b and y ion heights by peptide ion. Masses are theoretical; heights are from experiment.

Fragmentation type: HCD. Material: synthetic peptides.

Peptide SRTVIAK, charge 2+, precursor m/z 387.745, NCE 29
147.113 70 y1
218.150 43 y2
244.140 6 b2
331.234 5 y3
345.188 8 b3
444.257 72 b4
531.350 5 y5
557.341 100 b5
628.378 74 b6

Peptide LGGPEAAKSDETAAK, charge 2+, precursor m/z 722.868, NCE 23
147.113 20 y1
218.150 21 y2
289.187 8 y3
390.235 23 y4
454.230 13 b5
519.277 29 y5
525.267 21 b6
596.304 23 b7
609.304 51 y12 2+
614.296 13 b13 2+
634.304 8 y6
637.815 100 y13 2+
649.815 16 b14 2+
666.326 58 y14 2+
721.336 31 y7
849.431 30 y8
920.468 38 y9
926.458 21 b10
991.505 20 y10
1055.500 15 b11
1227.585 13 b13
1298.622 28 b14

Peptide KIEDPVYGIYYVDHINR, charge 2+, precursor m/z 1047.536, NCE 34
175.119 16 y1
242.186 6 b2
289.162 8 y2
371.229 15 b3
402.246 6 y3
486.256 42 b4
539.305 100 y4
654.332 11 y5
682.377 6 b6
753.400 8 y6
804.912 4 y13 2+
845.440 5 b7
916.464 11 y7
1015.546 5 b9
1079.527 23 y8
1192.611 6 y9
1249.632 24 y10
1412.696 14 y11
1608.817 6 y13

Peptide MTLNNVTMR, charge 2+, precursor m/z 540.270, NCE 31
175.119 11 y1
233.095 41 b2
306.159 8 y2
346.180 1 b3
367.684 1 y6 2+
407.207 41 y3
424.226 4 y7 2+
460.222 2 b4
474.750 2 y8 2+
506.276 21 y4
574.265 1 b5
620.318 39 y5
734.361 100 y6
847.445 90 y7
948.493 41 y8

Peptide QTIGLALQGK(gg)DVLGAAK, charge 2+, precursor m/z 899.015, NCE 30
147.113 17 y1
218.150 18 y2
230.114 28 b2
289.187 11 y3
343.198 12 b3
346.208 50 y4
400.219 16 b4
459.293 27 y5
513.303 11 b5
558.361 22 y6
584.340 10 b6
607.349 8 y11 2+
642.867 10 y12 2+
673.388 20 y7
697.424 5 b7
699.409 8 y13 2+
727.920 15 y14 2+
784.462 26 y15 2+
825.483 6 b8
882.504 5 b9
915.526 13 y8
972.547 100 y9
1100.606 55 y10
1213.690 74 y11
1284.727 67 y12
1397.811 10 y13
1454.833 38 y14
1567.917 8 y15

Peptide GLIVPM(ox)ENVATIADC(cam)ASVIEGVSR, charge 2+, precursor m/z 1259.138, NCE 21
175.119 3 y1
262.151 10 y2
284.197 26 b3
383.265 21 b4
418.241 8 y4
547.283 9 y5
660.367 13 y6
756.396 2 b7
759.436 2 y7
846.468 5 y8
870.439 2 b8
917.505 2 y9
969.507 9 b9
1040.544 7 b10
1068.009 100 y20 2+
1077.536 5 y10
1117.543 19 y21 2+
1141.592 4 b11
1174.085 2 y22 2+
1192.563 8 y11
1254.676 10 b12
1263.600 23 y12
1325.713 3 b13
1376.684 4 y13
1440.740 2 b14
1477.732 7 y14
1548.769 9 y15
1671.808 1 b16
1761.880 2 y17
1857.908 2 b18
1970.993 1 b19

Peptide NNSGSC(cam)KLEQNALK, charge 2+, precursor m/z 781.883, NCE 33
147.113 64 y1
229.093 100 b2
260.197 45 y2
316.125 23 b3
331.234 32 y3
445.277 27 y4
573.336 23 y5
616.770 18 b11 2+
624.324 23 y11 2+
667.840 36 y12 2+
702.378 59 y6
724.862 36 y13 2+
815.462 50 y7
861.388 18 b8
943.557 23 y8
990.431 23 b9
1247.641 32 y11
1303.570 27 b12
1334.673 23 y12

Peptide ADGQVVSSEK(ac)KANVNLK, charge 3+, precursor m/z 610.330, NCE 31
147.113 14 y1
187.071 18 b2
244.093 3 b3
260.197 3 y2
372.151 10 b4
374.240 7 y3
471.220 4 b5
478.798 9 y8 2+
543.319 2 y9 2+
586.835 18 y10 2+
587.351 10 y5
630.351 77 y11 2+
657.320 5 b7
658.388 14 y6
679.886 100 y12 2+
729.420 77 y13 2+
786.483 9 y7
793.449 4 y14 2+
821.960 25 y15 2+
879.473 10 y16 2+
956.589 3 y8
1172.663 8 y10
1259.695 11 y11

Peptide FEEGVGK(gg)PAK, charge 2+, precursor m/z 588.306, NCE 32
147.113 12 y1
218.150 6 y2
277.118 78 b2
307.685 1 y5 2+
315.203 96 y3
357.219 1 y6 2+
385.730 2 y7 2+
406.161 10 b3
450.251 1 y8 2+
463.182 11 b4
514.772 1 y9 2+
557.341 12 y4
562.251 2 b5
614.362 78 y5
619.272 1 b6
713.430 19 y6
770.452 69 y7
861.410 5 b7
899.495 100 y8
1028.537 21 y9

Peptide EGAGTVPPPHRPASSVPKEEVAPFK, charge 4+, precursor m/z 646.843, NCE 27
187.071 2 b2
258.108 1 b3
391.234 2 y3
416.178 1 b5
515.246 1 b6
522.790 4 y9 2+
626.007 2 y17 3+
658.358 11 y18 3+
659.356 1 y12 2+
690.709 100 y19 3+
723.732 11 y20 3+
757.415 1 y21 3+
776.422 7 y22 3+
800.101 1 y23 3+
819.425 1 y7
938.507 4 y17 2+
987.034 5 y18 2+
1035.560 4 y19 2+
1044.572 2 y9

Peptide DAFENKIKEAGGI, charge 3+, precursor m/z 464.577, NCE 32
132.102 86 y1
187.071 86 b2
189.123 50 y2
246.145 11 y3
317.182 6 y4
334.140 19 b3
408.253 6 y8 2+
446.225 6 y5
463.182 6 b4
465.274 36 y9 2+
529.796 22 y10 2+
573.793 3 b10 2+
574.320 42 y6
603.330 100 y11 2+
630.815 6 b12 2+
638.848 11 y12 2+
687.404 33 y7
815.499 8 y8
818.404 6 b7
929.541 17 y9
1058.584 3 y10